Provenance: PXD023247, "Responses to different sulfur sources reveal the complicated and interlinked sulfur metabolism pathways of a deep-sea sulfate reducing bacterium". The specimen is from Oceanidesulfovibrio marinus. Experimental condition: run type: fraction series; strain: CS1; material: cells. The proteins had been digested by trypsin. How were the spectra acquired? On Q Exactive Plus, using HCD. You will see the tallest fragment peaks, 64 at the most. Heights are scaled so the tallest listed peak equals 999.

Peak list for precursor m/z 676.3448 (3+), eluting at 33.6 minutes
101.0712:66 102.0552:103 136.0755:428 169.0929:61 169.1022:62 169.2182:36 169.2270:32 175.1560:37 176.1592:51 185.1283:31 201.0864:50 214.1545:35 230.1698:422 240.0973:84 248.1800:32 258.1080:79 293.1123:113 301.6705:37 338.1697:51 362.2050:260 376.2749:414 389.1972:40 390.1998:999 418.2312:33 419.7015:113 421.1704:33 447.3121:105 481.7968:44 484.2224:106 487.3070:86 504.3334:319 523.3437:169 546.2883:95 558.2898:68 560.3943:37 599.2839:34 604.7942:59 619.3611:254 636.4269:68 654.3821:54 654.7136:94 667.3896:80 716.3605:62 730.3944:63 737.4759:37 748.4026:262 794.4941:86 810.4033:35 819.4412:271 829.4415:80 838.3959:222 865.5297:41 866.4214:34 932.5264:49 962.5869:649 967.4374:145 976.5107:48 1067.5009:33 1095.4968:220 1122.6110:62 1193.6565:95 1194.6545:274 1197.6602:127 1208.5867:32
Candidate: (tmt)-GMQEYEQLAEDQK(tmt), probability 99%
Mods: a TMT 6/10/11-plex tag on the N-terminus and a TMT 6/10/11-plex tag on K13
Chemical formula: C81[13C]8H141N19[15N]2O30S
Error: +2.1 ppm
Explained intensity: 44%
Neutral mass: 2026.013 Da
Order not shown by the fragments: G1-M2, E4-Y5
Identified fragments: 101.0712 = immonium Q | 102.0552 = immonium E | 136.0755 = immonium Y | 230.1698 = tag ion | 301.6705 = y3-NH3++ | 376.2749 = y1 | 418.2312 = b2 | 421.1704 = int. QEY | 487.3070 = y2-NH3 | 504.3334 = y2 | 546.2883 = b3 | 619.3611 = y3 | 730.3944 = y4-H2O | 748.4026 = y4 | 810.4033 = a5 | 819.4412 = y5 | 838.3959 = b5 | 932.5264 = y6 | 967.4374 = b6 | 1067.5009 = a7 | 1095.4968 = b7 | 1208.5867 = b8
Further peaks fit a co-eluting peptide: (tmt)-C(cam)PAGTIFK(tmt), 2+, precursor 676.39. Ions: 523.3437 = y2 | 558.2898 = b3 | 636.4269 = y3 | 716.3605 = b5 | 737.4759 = y4 | 794.4941 = y5 | 829.4415 = b6 | 865.5297 = y6 | 962.5869 = y7 | 976.5107 = b7